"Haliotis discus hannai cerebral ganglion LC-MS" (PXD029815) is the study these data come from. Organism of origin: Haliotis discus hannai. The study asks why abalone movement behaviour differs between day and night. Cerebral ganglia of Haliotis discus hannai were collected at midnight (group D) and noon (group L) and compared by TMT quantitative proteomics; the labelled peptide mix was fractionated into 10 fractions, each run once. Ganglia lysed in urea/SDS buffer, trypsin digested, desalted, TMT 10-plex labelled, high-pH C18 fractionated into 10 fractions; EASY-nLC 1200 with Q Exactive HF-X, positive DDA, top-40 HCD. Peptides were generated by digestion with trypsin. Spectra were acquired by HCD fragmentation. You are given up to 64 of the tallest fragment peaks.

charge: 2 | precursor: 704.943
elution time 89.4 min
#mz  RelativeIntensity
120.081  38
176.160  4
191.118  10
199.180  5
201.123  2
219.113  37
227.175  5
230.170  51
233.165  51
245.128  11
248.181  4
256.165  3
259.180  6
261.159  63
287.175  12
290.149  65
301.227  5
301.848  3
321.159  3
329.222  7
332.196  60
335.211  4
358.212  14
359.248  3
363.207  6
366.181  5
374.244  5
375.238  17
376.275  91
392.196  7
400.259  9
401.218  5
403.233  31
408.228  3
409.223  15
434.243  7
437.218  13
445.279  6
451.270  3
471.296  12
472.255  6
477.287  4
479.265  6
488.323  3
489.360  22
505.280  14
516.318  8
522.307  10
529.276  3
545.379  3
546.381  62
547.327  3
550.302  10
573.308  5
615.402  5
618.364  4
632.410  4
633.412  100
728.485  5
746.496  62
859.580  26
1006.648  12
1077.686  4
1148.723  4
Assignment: IFAAFLLSGIK(+229.16) - very high
Modifications: a TMT 6/10/11-plex tag on K11 | Calculated monoisotopic mass: 1407.8693 Da | Bond coverage: 9 of 10 | Protein match: Hemocyanin type 1 (A0A7R6RYX0) | Location: 2813-2823 | Observed mass: 1407.871 Da | Residues the ladder does not order: I1-F2
Interpreted peaks: [(120.081, "Imm-F"), (191.118, "internal-FA-CO"), (199.180, "internal-LL-CO"), (201.123, "internal-LS"), (219.113, "internal-FA"), (227.175, "internal-LL"), (230.170, "tag ion"), (233.165, "a2"), (261.159, "b2"), (290.149, "internal-FAA"), (332.196, "b3"), (359.248, "y1-NH3"), (374.244, "internal-FLL"), (375.238, "a4"), (376.275, "y1"), (403.233, "b4"), (437.218, "internal-FAAF"), (445.279, "internal-AFLL"), (489.360, "y2"), (522.307, "a5"), (546.381, "y3"), (550.302, "b5"), (615.402, "y4-H2O"), (633.412, "y4"), (728.485, "y5-H2O"), (746.496, "y5"), (859.580, "y6"), (1006.648, "y7"), (1077.686, "y8"), (1148.723, "y9")]